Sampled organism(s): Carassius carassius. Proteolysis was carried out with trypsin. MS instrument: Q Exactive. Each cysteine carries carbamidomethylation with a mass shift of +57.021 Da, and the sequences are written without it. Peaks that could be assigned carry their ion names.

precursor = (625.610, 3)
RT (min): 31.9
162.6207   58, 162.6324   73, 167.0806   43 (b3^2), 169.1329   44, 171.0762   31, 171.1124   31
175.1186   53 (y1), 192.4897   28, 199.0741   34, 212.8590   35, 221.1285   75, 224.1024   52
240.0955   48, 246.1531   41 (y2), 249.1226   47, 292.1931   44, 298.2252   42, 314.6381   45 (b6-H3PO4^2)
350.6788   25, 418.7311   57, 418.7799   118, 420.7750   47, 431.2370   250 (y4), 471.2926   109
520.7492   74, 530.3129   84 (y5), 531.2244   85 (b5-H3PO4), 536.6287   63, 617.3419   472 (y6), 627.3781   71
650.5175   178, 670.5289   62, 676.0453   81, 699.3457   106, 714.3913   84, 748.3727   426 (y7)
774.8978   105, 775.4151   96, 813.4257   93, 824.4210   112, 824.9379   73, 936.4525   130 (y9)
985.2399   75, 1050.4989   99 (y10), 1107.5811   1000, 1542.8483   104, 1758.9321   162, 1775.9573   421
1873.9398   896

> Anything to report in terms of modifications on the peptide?
Yes, specifically oxidation on M1 and phosphorylation on T5.

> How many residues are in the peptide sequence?
The peptide has 17 residues.

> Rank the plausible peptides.
M[Oxidation]KGDT[Phospho]PVNSTMSVGQAR - 99%

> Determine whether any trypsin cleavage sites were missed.
1, located after K2.

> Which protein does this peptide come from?
Guanine nucleotide-binding protein subunit gamma (LOC113038519, A0A6P6IVT4, Carassius auratus), residues 1 to 17; the same sequence is also encoded elsewhere (other genes: 1).

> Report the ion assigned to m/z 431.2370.
m/z 431.2370 is assigned as y4, that is, the last 4 residues (GQAR), charge 1+.